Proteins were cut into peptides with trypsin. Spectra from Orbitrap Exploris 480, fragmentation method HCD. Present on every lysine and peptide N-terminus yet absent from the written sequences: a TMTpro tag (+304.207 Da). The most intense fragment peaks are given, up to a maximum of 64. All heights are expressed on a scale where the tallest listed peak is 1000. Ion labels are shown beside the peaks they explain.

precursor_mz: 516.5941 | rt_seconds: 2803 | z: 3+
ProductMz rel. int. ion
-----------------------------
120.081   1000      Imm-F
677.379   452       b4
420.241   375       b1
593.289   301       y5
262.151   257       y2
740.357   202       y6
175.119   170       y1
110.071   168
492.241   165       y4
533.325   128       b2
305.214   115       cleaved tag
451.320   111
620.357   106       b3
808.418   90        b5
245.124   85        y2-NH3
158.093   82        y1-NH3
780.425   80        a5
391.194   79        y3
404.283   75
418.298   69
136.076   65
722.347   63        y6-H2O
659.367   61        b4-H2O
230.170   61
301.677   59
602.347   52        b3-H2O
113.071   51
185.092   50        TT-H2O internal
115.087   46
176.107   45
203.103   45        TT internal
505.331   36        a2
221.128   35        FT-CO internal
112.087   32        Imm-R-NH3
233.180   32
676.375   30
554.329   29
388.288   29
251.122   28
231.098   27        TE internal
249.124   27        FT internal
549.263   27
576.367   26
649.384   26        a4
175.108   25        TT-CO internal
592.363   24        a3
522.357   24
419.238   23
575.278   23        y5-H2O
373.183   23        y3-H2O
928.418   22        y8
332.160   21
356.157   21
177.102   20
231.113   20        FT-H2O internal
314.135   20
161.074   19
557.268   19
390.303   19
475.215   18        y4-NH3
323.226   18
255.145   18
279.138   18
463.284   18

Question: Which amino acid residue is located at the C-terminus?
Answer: Arginine (R)

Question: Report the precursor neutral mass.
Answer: Applying (m/z − 1.00728) × 3 yields 1546.760 Da.

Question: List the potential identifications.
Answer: DLSGMFTTESR
Conf.: 99%

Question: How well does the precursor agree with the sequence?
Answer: The calculated m/z comes out at 516.5947, for an error of -1.1 ppm.

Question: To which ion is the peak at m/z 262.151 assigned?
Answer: m/z 262.151 represents y2, namely the last 2 residues (SR), charge 1+.

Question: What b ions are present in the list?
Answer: b1, b2, b3, b4 and b5.